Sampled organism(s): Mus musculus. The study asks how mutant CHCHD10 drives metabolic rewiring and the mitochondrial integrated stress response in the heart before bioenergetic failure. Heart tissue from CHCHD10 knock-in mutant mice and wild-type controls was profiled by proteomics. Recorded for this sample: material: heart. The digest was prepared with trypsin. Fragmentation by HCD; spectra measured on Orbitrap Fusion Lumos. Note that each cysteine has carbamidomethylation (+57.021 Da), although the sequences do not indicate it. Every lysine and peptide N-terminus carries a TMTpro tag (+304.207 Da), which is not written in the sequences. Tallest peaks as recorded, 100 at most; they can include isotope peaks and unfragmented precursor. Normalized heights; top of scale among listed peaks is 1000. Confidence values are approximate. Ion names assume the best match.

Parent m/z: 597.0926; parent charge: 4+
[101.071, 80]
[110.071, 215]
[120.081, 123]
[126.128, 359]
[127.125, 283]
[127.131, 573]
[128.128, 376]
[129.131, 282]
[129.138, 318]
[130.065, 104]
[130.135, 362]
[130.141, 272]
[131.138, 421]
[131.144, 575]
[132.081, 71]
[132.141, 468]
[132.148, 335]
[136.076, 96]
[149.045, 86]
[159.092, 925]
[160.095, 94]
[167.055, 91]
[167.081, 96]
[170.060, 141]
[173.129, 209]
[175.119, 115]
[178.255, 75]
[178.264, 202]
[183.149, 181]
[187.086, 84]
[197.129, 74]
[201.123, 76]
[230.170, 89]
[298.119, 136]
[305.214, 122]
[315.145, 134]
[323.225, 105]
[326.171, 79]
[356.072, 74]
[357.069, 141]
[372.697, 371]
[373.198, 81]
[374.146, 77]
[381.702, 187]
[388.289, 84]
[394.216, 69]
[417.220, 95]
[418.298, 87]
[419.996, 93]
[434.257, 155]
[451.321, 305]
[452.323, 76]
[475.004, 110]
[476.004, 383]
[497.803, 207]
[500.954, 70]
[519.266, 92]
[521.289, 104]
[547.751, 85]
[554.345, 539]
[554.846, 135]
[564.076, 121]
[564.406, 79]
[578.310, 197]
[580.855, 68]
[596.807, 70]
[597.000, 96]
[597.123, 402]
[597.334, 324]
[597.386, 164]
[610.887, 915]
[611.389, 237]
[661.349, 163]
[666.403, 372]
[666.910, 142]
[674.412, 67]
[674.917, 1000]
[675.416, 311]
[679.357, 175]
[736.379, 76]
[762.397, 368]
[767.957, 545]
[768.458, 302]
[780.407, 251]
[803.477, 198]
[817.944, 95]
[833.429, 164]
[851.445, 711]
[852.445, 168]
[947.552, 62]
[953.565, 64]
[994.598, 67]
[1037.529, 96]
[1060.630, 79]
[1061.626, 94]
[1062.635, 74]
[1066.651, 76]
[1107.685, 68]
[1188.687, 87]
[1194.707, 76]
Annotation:
immonium Q: 101.071
tag reporter: 126.128
tag reporter: 127.125
tag reporter: 127.131
tag reporter: 128.128
tag reporter: 129.131
tag reporter: 129.138
tag reporter: 130.135
tag reporter: 130.141
tag reporter: 131.138
tag reporter: 131.144
tag reporter: 132.141
tag reporter: 132.148
immonium W: 159.092
immonium W isotope: 160.095
y1: 175.119
tag ion: 305.214
int WQ: 315.145
b1: 434.257
y6 2+: 497.803
b2: 521.289
y7 2+: 554.345
y7 2+ isotope: 554.846
b3: 578.310
y8 2+: 610.887
y8 2+ isotope: 611.389
b4-H2O: 661.349
y9-NH3 2+: 666.403
y9-NH3 2+ isotope: 666.910
y9 2+: 674.917
y9 2+ isotope: 675.416
b4: 679.357
b5-H2O: 762.397
y10 2+: 767.957
y10 2+ isotope: 768.458
b5: 780.407
y11 2+: 803.477
b6-H2O: 833.429
b6: 851.445
b6 isotope: 852.445
y6: 994.598
b7: 1037.529
y7: 1107.685
Rank 1: ESGTTAWQLINSSVKR
Conf.: almost certain
PTMs: only the fixed ones
Theoretical neutral mass: 2384.3309 Da
Bond coverage: 11 of 15
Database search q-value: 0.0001
Protein match: Titin (Ttn, A2ASS6)
Stretches of unproven order: N11-K15